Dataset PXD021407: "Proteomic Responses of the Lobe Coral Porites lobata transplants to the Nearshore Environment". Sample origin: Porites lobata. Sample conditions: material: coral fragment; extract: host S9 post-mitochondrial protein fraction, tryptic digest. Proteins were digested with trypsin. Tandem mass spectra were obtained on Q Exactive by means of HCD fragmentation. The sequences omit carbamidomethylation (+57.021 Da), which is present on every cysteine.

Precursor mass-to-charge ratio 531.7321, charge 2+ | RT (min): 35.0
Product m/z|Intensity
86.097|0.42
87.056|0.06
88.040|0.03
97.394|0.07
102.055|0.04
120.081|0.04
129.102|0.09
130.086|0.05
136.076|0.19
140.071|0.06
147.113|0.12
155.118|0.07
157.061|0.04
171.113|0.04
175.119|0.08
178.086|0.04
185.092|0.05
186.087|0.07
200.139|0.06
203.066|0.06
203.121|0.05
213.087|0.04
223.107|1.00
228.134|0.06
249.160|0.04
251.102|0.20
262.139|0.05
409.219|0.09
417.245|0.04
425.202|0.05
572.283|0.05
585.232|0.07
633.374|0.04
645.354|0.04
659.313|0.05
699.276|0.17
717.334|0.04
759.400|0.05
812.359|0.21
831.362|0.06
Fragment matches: {"y1 +K": 147.113, "y2 +D": 262.139, "y3 +Y": 425.202, "y4 +C": 585.232, "y5 +N": 699.276, "y6 +I": 812.359, "b2 +SY": 251.102, "y1-H2O": 129.102, "y1-NH3": 130.086, "a2": 223.107, "int. IN-CO": 200.139, "int. IN": 228.134, "imm L/I": 86.097, "imm N": 87.056, "imm D": 88.040, "imm Y": 136.076}
Best candidate: SYINCYDK, confident, 99%
Molecular formula: C46H67N11O16S
Calculated mass: 1061.4488 Da
Mass error: +0.8 ppm
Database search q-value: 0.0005
Observed mass: 1061.450 Da
Cleavage: one end was not made by the enzyme
Stretches of unproven order: S1-Y2